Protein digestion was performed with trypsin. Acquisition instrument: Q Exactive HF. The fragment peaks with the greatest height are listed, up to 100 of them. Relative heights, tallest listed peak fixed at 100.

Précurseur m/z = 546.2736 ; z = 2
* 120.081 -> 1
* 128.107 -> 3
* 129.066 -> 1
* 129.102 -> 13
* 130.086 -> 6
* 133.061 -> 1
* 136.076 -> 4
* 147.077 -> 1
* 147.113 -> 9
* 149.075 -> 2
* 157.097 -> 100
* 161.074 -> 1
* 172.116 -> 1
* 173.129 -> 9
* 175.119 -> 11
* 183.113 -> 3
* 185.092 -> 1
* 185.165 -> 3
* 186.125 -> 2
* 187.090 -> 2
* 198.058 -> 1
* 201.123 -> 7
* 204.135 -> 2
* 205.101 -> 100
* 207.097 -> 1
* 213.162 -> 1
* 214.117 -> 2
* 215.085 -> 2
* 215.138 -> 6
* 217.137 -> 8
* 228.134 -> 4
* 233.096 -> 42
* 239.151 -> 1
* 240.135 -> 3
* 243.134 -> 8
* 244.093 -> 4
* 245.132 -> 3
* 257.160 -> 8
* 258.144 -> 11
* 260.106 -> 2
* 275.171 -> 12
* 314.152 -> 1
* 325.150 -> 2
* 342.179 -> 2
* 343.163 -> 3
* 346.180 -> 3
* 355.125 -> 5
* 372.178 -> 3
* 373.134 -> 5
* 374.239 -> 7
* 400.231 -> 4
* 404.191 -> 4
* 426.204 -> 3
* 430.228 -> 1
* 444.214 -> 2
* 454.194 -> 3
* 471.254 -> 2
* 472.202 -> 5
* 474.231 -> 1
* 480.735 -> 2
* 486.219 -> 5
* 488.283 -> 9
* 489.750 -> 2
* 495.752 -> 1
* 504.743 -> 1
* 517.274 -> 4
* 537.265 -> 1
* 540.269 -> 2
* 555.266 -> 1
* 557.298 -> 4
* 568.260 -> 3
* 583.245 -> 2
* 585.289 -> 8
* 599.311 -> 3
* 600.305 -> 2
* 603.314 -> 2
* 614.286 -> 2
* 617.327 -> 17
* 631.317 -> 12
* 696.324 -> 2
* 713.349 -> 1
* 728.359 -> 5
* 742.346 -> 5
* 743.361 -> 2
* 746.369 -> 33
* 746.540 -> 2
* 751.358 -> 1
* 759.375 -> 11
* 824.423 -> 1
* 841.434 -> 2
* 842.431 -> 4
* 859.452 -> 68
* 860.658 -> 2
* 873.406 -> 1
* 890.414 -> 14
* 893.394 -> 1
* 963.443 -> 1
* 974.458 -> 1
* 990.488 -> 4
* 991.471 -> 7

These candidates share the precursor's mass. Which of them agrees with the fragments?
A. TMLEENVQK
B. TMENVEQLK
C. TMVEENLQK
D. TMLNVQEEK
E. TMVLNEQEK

A, sequence TMLEENVQK. Count the b and y ions that match: 12 for A, 6 for B, 7 for C, 8 for D and 6 for E.

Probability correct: 99%
Labelled peaks: y1 (147.113) | y2 (275.171) | y3 (374.239) | y4 (488.283) | y5 (617.327) | y6 (746.369) | y7 (859.452) | y7(2+) (430.228) | y8 (990.488) | y8(2+) (495.752) | b2 (233.096) | b3 (346.180) | y1-H2O (129.102) | y1-NH3 (130.086) | y2-H2O (257.160) | y2-NH3 (258.144) | y4-NH3 (471.254) | y5-H2O (599.311) | y5-NH3 (600.305) | y6-H2O (728.359) | y7-H2O (841.434) | y7-NH3 (842.431) | b2-H2O (215.085) | a2 (205.101) | precursor-H2O(2+) (537.265) | NV-CO internal (186.125) | NV internal (214.117) | LE-CO internal (215.138) | ML-CO internal (217.137) | VQ internal (228.134) | LE internal (243.134) | EN internal (244.093) | ML internal (245.132) | ENV-H2O internal (325.150) | NVQ internal (342.179) | ENV internal (343.163) | EEN-H2O internal (355.125) | LEE internal (372.178) | EEN internal (373.134) | EENV internal (472.202) | LEEN internal (486.219)
Looks chimeric with: VTMQNLNDR (2+), giving y1 (175.119) | b2 (201.123) | y3 (404.191) | y4 (517.274) | y5 (631.317) | y6 (759.375) | y7 (890.414)